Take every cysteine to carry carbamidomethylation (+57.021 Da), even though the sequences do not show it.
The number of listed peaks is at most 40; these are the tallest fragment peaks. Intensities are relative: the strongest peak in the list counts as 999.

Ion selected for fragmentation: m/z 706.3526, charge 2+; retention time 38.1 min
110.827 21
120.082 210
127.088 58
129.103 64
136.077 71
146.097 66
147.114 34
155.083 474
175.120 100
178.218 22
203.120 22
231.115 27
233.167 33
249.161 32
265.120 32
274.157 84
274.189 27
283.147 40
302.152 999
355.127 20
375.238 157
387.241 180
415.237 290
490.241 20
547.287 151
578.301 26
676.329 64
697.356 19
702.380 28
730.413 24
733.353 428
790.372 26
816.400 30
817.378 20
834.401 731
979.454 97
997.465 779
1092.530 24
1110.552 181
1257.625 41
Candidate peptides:
#1 [Delta:H(2)C(2)]-AGFLYTGEGDTVR: 85%
Theoretical neutral mass: 1410.6779 Da | Share of listed intensity explained: 91% | Order taken from the database: A1-G2, G9-D10
Ions assigned:
110.827 21 n/a
120.082 210 imm. F
127.088 58 a2
129.103 64 n/a
136.077 71 imm. Y
146.097 66 n/a
147.114 34 n/a
155.083 474 b2
175.120 100 y1
178.218 22 n/a
203.120 22 n/a
231.115 27 n/a
233.167 33 n/a
249.161 32 n/a
265.120 32 int. YT
274.157 84 a3
274.189 27 y2
283.147 40 n/a
302.152 999 b3
355.127 20 n/a
375.238 157 y3
387.241 180 a4
415.237 290 b4
490.241 20 n/a
547.287 151 y5
578.301 26 b5
676.329 64 y6
697.356 19 n/a
702.380 28 n/a
730.413 24 n/a
733.353 428 y7
790.372 26 n/a
816.400 30 n/a
817.378 20 y8-NH3
834.401 731 y8
979.454 97 y9-H2O
997.465 779 y9
1092.530 24 y10-H2O
1110.552 181 y10
1257.625 41 y11

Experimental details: Recorded for this sample: run type: standard; material: synthetic tryptic peptide pool. Acquisition details: instrument Orbitrap Fusion ETD, fragmentation HCD. The peptides are synthetic standards.